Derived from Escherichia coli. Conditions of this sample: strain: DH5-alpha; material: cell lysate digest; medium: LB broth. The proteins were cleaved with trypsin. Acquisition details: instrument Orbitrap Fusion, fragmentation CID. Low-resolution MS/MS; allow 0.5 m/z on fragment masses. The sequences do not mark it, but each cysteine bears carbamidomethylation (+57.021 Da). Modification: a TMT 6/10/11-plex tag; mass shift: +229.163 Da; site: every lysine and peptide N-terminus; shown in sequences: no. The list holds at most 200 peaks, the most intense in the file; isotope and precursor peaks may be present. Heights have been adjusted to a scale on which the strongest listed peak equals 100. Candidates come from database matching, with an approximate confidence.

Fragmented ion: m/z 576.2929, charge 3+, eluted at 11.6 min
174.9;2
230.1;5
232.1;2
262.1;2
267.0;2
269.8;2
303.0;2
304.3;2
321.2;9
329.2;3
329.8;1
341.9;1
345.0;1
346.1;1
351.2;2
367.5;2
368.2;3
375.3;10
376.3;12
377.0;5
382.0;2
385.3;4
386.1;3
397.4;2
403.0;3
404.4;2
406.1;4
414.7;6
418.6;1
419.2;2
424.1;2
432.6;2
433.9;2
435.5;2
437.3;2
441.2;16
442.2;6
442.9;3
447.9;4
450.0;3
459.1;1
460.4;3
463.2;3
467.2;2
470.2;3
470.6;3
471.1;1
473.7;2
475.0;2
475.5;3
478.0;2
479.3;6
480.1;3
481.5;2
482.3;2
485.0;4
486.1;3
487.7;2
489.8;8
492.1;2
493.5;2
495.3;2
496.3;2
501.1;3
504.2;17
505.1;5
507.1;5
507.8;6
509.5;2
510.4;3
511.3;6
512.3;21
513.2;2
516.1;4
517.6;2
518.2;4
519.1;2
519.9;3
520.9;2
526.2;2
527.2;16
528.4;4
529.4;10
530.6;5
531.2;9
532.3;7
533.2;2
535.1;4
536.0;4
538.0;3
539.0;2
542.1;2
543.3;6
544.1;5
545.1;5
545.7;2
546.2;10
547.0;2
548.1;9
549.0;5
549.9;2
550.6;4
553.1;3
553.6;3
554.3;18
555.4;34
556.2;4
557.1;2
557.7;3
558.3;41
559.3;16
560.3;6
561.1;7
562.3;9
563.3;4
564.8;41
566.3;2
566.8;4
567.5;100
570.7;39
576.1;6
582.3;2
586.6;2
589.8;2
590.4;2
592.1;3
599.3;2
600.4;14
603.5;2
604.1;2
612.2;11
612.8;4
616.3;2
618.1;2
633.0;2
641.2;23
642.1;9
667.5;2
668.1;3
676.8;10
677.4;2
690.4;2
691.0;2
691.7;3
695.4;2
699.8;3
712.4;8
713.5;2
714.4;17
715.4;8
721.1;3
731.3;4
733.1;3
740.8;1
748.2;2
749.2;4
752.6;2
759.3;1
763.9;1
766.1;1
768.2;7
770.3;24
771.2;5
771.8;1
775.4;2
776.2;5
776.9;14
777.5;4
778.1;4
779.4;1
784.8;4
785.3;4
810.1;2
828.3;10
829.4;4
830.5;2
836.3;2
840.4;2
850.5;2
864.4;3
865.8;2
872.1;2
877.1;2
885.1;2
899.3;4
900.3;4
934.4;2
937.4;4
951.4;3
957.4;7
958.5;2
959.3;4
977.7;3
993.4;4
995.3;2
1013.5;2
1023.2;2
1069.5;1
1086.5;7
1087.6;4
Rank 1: VLSANNEEHEAER (very strong, 99%)
PTMs: only the fixed ones; Theoretical neutral mass: 1725.8485 Da; Explained intensity: 26%; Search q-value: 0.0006
Assignments: 321.2 [y5^2], 329.2 [b1], 375.3 [y3], 441.2 [y7-H2O^2], 504.2 [y4], 505.1 [y4 iso1], 529.4 [b3], 555.4 [y9-H2O^2], 600.4 [b4], 612.2 [b9^2], 641.2 [y5], 642.1 [y5 iso1], 676.8 [b10^2], 714.4 [b5], 715.4 [b5 iso1], 770.3 [y6], 771.2 [y6 iso1], 776.9 [b12^2], 828.3 [b6], 829.4 [b6 iso1], 899.3 [y7], 957.4 [b7], 958.5 [b7 iso1], 1086.5 [b8], 1087.6 [b8 iso1]